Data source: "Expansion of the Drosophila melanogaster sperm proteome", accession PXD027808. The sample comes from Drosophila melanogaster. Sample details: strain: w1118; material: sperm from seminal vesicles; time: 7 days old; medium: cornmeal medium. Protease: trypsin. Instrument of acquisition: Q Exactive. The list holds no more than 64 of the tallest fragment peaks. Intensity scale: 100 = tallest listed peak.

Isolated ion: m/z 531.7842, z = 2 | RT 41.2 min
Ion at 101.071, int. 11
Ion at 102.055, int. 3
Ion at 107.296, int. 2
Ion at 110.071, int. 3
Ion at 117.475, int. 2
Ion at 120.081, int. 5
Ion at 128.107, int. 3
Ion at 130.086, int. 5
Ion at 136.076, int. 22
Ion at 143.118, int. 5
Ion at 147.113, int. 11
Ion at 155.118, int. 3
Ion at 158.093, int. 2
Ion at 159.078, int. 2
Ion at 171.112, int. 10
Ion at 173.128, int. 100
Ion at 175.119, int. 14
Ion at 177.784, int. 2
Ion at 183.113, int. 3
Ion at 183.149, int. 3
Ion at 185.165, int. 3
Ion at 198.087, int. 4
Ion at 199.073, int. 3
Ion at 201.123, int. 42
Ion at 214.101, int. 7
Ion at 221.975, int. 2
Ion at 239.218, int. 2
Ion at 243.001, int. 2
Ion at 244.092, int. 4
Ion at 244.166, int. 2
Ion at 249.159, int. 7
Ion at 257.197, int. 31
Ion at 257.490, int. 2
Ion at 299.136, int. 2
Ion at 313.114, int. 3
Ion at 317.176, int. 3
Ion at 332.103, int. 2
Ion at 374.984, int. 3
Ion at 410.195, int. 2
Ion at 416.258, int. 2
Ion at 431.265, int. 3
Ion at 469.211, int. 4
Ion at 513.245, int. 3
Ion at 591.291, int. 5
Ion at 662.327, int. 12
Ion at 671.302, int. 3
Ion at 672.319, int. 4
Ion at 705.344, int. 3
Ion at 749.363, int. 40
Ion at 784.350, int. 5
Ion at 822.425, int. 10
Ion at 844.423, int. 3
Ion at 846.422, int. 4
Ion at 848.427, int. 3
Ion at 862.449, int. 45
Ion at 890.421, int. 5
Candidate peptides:
1. TVLSAC[+57.0215]GNIK - very high, 99%
Modifications: carbamidomethylation on C6 | Formula: C44H79N13O15S | Theoretical neutral mass: 1061.5539 Da | Precursor error: -0.1 ppm | Backbone bonds with an ion: 6 of 9 | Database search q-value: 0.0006 | Protein match: Dynein heavy chain at 62B (Dhc62B, Q7KVA7) | Residues: 1456-1465 | Order not shown by the fragments: T1-V2, G7-I9
Peak annotations: 173.128 a2 | 862.449 y8 | 201.123 b2 | 749.363 y7 | 662.327 y6 | 147.113 y1 | 591.291 y5 | 130.086 y1-NH3 | 844.423 y8-H2O | 431.265 y4 | 183.113 b2-H2O | 159.078 internal SA | 332.103 internal C[+57.0215]GN